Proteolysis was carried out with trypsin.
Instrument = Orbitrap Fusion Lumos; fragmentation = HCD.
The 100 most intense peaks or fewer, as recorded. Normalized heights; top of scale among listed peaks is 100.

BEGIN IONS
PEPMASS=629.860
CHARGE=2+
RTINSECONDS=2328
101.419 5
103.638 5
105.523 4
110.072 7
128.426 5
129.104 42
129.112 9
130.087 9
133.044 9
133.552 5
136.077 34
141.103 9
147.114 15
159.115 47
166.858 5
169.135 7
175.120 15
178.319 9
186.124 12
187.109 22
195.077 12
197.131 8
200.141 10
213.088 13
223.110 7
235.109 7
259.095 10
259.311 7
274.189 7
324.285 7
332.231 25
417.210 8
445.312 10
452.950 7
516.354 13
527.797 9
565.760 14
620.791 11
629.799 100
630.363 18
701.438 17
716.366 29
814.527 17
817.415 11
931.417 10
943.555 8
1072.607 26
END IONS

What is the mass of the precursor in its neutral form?
Computed: 1257.705 Da. Method: (m/z − 1.00728) × 2.

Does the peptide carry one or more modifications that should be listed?
Affirmative: carbamidomethylation on K10.

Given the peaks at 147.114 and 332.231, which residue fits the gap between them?
It works out to 185.117, which fits lysine (K) with carbamidomethylation (residue mass 185.116).

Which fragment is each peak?
| m/z | ion |
|---|---|
| 147.114 | y1 +K |
| 332.231 | y2 +K[Carbamidomethyl] |
| 445.312 | y3 +I |
| 516.354 | y4 +A |
| 701.438 | y6 +NA |
| 814.527 | y7 +L |
| 943.555 | y8 +E |
| 1072.607 | y9 +E |
| 187.109 | b2 +SV |
| 129.104 | y1-H2O |
| 130.087 | y1-NH3 |
| 527.797 | y9-H2O++ |
| 159.115 | a2 |

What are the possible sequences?
SVEELNAAIK[Carbamidomethyl]K
Probability correct: 90%
Other contenders: none

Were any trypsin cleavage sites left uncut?
Missed sites: 0.

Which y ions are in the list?
y1, y2, y3, y4, y6, y7, y8 and y9.

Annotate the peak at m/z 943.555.
The signal at m/z 943.555 corresponds to y8, namely the last 8 residues (ELNAAIKK), charge 1+.